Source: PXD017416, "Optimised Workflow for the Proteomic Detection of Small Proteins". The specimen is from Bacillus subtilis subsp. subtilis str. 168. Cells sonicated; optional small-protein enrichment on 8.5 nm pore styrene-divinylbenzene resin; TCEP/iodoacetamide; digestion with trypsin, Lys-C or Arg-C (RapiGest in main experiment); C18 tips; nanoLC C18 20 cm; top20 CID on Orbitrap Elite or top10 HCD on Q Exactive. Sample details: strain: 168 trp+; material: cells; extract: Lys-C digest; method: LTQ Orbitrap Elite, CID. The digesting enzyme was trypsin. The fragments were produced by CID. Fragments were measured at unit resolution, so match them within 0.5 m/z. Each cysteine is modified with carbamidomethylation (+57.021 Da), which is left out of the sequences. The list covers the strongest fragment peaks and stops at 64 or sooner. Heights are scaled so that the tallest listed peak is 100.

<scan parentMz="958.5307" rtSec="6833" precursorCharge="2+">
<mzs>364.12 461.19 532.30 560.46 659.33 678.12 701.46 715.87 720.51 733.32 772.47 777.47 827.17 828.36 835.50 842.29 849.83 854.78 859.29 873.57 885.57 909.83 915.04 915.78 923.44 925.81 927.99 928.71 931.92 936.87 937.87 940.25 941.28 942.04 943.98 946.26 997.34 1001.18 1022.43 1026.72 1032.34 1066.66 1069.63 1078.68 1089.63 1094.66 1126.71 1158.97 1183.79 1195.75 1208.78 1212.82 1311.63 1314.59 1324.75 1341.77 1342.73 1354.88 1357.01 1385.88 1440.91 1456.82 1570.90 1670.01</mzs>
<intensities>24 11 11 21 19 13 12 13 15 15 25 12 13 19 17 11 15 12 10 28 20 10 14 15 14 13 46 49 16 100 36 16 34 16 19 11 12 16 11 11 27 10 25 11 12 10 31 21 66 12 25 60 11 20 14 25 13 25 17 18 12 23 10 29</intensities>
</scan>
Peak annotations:
m/z 560.46: y5
m/z 659.33: y6
m/z 678.12: y13^2
m/z 733.32: b6
m/z 772.47: y7 or b7-H2O
m/z 873.57: y8
m/z 1026.72: b10-NH3
m/z 1069.63: y10
m/z 1126.71: y11
m/z 1183.79: y12
m/z 1354.88: y13
m/z 1357.01: b13
ID: AEITFK[Carbamyl]GGPVTLVGQEVK, 55%; [Carbamyl]-AEITFKGGPVTLVGQEVK, 35%
Localization is not certain.
From protein: Thiol peroxidase (tpx, P80864) | Organism: Bacillus subtilis | Measured neutral mass: 1915.047 Da